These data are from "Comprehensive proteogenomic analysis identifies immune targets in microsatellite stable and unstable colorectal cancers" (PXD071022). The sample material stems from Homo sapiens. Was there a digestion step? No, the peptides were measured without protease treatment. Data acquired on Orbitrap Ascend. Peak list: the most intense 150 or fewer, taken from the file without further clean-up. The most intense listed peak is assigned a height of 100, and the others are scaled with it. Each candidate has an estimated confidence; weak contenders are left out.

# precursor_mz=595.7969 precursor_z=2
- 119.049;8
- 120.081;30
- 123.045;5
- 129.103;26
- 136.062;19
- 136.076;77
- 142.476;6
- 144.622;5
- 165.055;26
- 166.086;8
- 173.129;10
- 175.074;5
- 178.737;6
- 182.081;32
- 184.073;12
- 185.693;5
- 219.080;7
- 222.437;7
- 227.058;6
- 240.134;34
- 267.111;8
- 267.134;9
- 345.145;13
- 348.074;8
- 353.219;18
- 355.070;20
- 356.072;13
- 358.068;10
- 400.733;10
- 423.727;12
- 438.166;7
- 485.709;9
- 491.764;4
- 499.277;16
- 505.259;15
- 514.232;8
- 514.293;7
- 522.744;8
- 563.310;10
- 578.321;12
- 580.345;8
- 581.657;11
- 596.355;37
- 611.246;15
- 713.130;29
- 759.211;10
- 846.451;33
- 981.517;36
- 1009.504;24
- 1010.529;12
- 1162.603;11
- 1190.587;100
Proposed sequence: [Gln->pyro-Glu]-QKINIHEYY
Certainty: very strong, 99%
Explained intensity: 48%
Bond coverage: 5 of 8
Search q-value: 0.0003
Species: Homo sapiens
Matched peaks: 136.076 = immonium Y, 182.081 = y(1)+, 240.134 = b(2)+, 345.145 = y(2)+, 353.219 = b(3)+, 423.727 = b(7)++, 505.259 = b(8)++, 580.345 = b(5)+, 611.246 = y(4)+, 846.451 = b(7)+, 981.517 = a(8)+, 1009.504 = b(8)+, 1190.587 = precursor+